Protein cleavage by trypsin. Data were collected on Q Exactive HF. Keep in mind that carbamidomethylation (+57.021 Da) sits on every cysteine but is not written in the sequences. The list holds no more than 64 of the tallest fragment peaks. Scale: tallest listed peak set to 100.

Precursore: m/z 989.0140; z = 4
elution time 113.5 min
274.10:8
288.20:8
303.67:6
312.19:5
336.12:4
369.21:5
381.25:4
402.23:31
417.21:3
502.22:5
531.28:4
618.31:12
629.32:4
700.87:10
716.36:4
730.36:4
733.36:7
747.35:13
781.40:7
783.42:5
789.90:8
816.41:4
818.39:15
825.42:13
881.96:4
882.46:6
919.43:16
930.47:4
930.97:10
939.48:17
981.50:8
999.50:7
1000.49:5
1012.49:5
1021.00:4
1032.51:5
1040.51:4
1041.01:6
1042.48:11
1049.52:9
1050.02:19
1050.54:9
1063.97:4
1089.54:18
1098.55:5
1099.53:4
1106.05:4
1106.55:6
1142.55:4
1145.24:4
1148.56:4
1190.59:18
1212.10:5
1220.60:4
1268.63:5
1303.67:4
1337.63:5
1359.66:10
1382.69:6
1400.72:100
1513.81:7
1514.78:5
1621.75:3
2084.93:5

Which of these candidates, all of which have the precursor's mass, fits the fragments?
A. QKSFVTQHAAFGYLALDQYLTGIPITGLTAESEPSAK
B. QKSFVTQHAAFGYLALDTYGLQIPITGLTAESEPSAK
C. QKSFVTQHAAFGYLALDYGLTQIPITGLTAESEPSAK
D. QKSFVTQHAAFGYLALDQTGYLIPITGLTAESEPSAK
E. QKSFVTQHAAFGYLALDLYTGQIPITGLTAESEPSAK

QKSFVTQHAAFGYLALDYGLTQIPITGLTAESEPSAK, candidate C.

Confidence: 99%
Assigned peaks: int(PIT) 312.19, int(DYG) 336.12, int(PITG) 369.21, y4 402.23, y5 531.28, y6 618.31, y14++ 700.87, b13++ 733.36, y7 747.35, b14-NH3++ 781.40, b14++ 789.90, b15-H2O++ 816.41, y8 818.39, b15++ 825.42, b16++ 881.96, b16++ 13C 882.46, y9 919.43, b17-H2O++ 930.47, b17-NH3++ 930.97, b17++ 939.48, b18-NH3++ 1012.49, b18++ 1021.00, y10 1032.51, b19-H2O++ 1040.51, b19-NH3++ 1041.01, b19++ 1049.52, b19++ 13C 1050.02, y11 1089.54, b10 1098.55, b20++ 1106.05, b20++ 13C 1106.55, y12 1190.59, b22-NH3++ 1212.10, b22++ 1220.60, b23-NH3++ 1268.63, y13 1303.67, y14-H2O 1382.69, y14 1400.72, y15 1513.81